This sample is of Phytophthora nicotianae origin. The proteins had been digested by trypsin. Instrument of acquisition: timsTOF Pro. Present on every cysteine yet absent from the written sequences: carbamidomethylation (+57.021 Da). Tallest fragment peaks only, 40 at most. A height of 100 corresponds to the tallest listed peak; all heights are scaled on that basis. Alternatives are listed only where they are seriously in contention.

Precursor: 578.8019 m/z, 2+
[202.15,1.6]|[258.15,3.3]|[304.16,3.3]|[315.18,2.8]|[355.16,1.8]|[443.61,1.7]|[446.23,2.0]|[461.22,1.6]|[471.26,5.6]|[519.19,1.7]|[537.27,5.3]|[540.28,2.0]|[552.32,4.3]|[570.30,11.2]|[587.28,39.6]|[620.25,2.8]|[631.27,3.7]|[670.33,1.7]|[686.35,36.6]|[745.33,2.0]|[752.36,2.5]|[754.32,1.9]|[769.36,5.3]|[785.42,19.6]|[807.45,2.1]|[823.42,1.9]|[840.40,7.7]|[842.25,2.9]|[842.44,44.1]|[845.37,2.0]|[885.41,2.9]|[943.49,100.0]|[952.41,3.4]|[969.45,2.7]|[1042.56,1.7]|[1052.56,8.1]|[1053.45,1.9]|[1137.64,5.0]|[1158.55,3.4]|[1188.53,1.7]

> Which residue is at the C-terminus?
It is arginine (R).

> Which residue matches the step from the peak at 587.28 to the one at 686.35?
The step is 99.07; valine (V) has residue mass 99.07 and matches it.

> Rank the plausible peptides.
1) NVTGVVPADER 0.99

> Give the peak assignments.
304.16 (y2 +ER); 587.28 (y5 +PAD); 686.35 (y6 +V); 785.42 (y7 +V); 842.44 (y8 +G); 943.49 (y9 +T); 1042.56 (y10 +V); 471.26 (b5); 355.16 (b4-NH3); 552.32 (b6-H2O)

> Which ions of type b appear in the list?
b5.

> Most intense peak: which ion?
Peak m/z 943.49 -> y9: the last 9 residues (TGVVPADER), charge 1+.

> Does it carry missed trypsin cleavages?
No, none.

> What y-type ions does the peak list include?
y2, y5, y6, y7, y8, y9 and y10.